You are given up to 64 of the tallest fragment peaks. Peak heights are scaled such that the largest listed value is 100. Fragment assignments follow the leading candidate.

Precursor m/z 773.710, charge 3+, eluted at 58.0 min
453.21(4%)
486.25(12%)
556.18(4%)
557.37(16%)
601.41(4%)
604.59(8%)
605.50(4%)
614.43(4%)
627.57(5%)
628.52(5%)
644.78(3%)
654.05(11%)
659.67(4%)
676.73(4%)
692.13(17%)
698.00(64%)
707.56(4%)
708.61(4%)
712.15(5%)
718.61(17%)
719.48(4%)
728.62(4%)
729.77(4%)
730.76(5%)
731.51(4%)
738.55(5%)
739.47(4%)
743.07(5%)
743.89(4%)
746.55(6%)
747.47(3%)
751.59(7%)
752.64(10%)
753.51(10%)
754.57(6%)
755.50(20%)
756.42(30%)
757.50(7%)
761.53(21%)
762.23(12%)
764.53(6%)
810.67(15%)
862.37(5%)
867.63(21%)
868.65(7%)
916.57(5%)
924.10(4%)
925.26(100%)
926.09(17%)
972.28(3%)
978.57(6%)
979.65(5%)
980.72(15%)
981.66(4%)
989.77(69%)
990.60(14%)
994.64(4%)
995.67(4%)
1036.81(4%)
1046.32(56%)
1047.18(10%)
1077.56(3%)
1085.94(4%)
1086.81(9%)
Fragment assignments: 453.21 -> b4-H2O, 604.59 -> y10++, 654.05 -> y11++, 698.00 -> y18+++, 718.61 -> y12++, 810.67 -> y14++, 862.37 -> y7, 867.63 -> y15++, 925.26 -> y16++, 989.77 -> y17++, 1046.32 -> y18++, 1086.81 -> b19++ or y19-H2O++
Leading candidate: EVLEDNAIEVTEDDRETLTK
Assignment confidence: 99%
PTMs: none; Theoretical neutral mass: 2318.1125 Da; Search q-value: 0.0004; Precursor neutral mass: 2318.108 Da; Stretches of unproven order: E1-V2, A7-I8, T11-D13, D14-K20

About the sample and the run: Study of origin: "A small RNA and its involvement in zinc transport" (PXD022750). The specimen is from Haloferax volcanii. Conditions of this sample: strain: H66; genotype: wild type; material: cells; extract: cytosolic fraction; medium: Hv-Ca medium with uracil; time: exponential phase (OD650 0.6-0.74). Digestion: trypsin. MS/MS on LTQ Orbitrap Velos, fragmentation by CID. Fragment masses are of low resolution, good to about 0.5 m/z.